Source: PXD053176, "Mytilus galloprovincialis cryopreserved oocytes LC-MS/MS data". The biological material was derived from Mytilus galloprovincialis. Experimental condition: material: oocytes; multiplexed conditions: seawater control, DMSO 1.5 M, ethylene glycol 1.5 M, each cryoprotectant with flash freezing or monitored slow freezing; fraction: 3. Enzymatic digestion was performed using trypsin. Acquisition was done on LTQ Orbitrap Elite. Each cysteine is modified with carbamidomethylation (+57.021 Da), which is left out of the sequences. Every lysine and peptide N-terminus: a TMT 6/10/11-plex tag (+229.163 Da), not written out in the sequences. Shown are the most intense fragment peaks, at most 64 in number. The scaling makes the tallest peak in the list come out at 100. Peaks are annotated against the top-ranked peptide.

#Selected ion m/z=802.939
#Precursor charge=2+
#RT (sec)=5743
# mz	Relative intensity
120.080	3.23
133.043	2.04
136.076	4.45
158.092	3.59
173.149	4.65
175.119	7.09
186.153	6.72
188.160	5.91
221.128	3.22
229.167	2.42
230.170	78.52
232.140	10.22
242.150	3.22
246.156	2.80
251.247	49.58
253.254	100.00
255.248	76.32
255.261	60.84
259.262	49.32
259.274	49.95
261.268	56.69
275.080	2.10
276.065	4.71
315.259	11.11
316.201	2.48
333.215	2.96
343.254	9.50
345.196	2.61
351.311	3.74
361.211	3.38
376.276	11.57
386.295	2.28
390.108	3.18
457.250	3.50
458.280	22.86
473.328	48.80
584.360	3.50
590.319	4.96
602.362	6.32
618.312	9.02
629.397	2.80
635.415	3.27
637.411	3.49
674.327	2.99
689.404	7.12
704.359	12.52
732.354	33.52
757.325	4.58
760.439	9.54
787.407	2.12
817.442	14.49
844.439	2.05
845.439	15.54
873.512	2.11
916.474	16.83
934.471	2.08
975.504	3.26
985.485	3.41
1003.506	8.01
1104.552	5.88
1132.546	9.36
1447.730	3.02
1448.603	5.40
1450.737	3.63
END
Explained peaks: 230.17 (cleaved tag), 473.33 (y2), 732.35 (b4), 458.28 (b2), 916.47 (b6), 845.44 (b5), 817.44 (a5), 704.36 (a4), 376.28 (y1), 315.26 (a1), 760.44 (y5), 343.25 (b1), 1132.55 (b8), 618.31 (b3), 1003.51 (b7), 689.40 (y4), 1104.55 (a8), 590.32 (a3), 584.36 (y3-H2O), 390.11 (int DCN), 133.04 (imm C(cam))
Suggested sequence: LDCNIASEPK (0.99)
Chemical formula: C63[13C]8H119N15[15N]2O22S
Theoretical neutral mass: 1603.8645 Da
Bonds covered: 9 of 9
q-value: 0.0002
Protein match: RRM domain-containing protein (MGAL_10B048552, A0A8B6E7S3)
Residues: 134-143
Observed mass: 1603.863 Da
Order not fixed by the main ion series: none